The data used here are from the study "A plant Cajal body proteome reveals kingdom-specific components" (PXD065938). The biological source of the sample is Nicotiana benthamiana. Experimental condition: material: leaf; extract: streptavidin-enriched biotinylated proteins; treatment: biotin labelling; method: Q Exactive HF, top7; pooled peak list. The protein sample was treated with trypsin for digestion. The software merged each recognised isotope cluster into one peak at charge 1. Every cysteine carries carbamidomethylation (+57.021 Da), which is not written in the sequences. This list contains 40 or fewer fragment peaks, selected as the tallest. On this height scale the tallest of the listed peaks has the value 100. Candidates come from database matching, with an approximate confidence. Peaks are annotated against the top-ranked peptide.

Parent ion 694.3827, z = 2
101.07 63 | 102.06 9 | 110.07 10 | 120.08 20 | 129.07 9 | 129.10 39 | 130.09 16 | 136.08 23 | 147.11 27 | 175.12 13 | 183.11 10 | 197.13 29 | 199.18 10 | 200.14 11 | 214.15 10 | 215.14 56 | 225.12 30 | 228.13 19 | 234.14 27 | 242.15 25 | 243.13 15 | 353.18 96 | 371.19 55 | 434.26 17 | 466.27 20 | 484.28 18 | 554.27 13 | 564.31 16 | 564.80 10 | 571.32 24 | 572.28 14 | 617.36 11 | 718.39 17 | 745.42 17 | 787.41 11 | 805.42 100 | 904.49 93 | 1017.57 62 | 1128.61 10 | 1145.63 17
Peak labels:
- Q immonium, 101.07
- a1, 102.06
- H immonium, 110.07
- F immonium, 120.08
- y1-H2O, 129.10
- y1-NH3, 130.09
- y1, 147.11
- int. LQ-CO, 214.15
- a2, 215.14
- b2-H2O, 225.12
- y2, 234.14
- int. LQ, 242.15
- b2, 243.13
- b3-H2O, 353.18
- b3, 371.19
- y4, 434.26
- b4-H2O, 466.27
- b4, 484.28
- y10-H2O^2+, 564.31
- y10-NH3^2+, 564.80
- y5, 571.32
- y6, 718.39
- y7-H2O, 787.41
- y7, 805.42
- y8, 904.49
- y9, 1017.57
- y10-NH3, 1128.61
- y10, 1145.63
ID: ELQLVSFHTVSK, 0.99
Mass error: +0.1 ppm; Matched intensity: 84%; Bonds covered: 9 of 11; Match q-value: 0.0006; Observed mass: 1386.751 Da